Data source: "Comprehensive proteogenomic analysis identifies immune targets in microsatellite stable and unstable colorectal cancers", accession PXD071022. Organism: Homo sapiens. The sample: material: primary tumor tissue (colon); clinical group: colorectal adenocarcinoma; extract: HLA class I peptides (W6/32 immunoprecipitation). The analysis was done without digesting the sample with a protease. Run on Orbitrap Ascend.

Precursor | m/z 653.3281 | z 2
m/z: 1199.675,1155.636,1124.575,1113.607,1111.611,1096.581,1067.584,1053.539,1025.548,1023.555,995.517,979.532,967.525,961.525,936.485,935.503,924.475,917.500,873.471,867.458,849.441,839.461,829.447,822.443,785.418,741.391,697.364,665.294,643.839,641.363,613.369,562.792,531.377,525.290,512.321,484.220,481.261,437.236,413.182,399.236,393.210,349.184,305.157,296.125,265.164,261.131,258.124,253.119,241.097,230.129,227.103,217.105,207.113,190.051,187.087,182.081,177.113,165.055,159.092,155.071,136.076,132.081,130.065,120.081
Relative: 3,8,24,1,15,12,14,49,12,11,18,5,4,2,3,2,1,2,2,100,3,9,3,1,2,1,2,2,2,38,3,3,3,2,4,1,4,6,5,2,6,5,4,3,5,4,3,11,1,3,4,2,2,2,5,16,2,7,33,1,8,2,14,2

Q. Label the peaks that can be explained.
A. y1 +Y at 182.081, y2 +A at 253.119, y5 +PEW at 665.294, b3 +RLE at 399.236, b4 +I at 512.321, b5 +E at 641.363, b7 +PE at 867.458, b8 +W at 1053.539, b9 +A at 1124.575, b9++ at 562.792, b7-H2O at 849.441, a5 at 613.369, a7 at 839.461, a8 at 1025.548, a9 at 1096.581, internal EP at 227.103, internal WA-CO at 230.129, internal WA at 258.124, internal PEW at 413.182, internal PEWA at 484.220, immonium Y at 136.076, immonium W at 159.092

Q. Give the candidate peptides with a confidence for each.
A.
1. RLEIEPEWAY [almost certain]

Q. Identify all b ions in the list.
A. b3, b4, b5, b7, b8 and b9.